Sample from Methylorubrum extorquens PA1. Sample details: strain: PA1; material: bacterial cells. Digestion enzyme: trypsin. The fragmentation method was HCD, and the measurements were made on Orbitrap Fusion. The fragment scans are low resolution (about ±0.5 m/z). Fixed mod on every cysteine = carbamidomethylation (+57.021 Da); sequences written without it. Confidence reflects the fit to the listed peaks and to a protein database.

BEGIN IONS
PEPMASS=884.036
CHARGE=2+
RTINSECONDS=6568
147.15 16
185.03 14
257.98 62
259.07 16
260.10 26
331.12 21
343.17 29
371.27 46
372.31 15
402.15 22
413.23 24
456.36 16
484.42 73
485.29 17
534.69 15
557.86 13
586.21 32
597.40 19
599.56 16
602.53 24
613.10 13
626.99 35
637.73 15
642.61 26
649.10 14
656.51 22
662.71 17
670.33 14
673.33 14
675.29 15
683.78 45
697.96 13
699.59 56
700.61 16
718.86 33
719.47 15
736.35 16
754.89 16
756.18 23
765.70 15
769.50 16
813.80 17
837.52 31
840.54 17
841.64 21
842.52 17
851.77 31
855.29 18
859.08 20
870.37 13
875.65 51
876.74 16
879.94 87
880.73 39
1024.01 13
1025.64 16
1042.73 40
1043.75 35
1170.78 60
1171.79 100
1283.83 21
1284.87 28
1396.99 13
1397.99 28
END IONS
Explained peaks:
- y1 +K, 147.15
- y7, 699.59
- y10 +DLD, 1042.73
- y11 +K, 1170.78
- y11^2, 586.21
- y12 +I, 1283.83
- y12^2, 642.61
- y13 +L, 1396.99
- b3 +AAD, 257.98
- b4 +I, 371.27
- b5 +L, 484.42
- b6 +I, 597.40
- b8 +KD, 840.54
- b12^2, 626.99
- y10-NH3, 1025.64
- a4, 343.17
- a5, 456.36
- b4 M+1, 372.31
- b5 M+1, 485.29
- y7 M+1, 700.61
Proposed sequence: AADILIKDLDALLAALK [99%]
Modified residues: none; Molecular formula: C81H143N19O24; Calculated monoisotopic mass: 1766.0553 Da; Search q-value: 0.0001; Precursor neutral mass: 1766.057 Da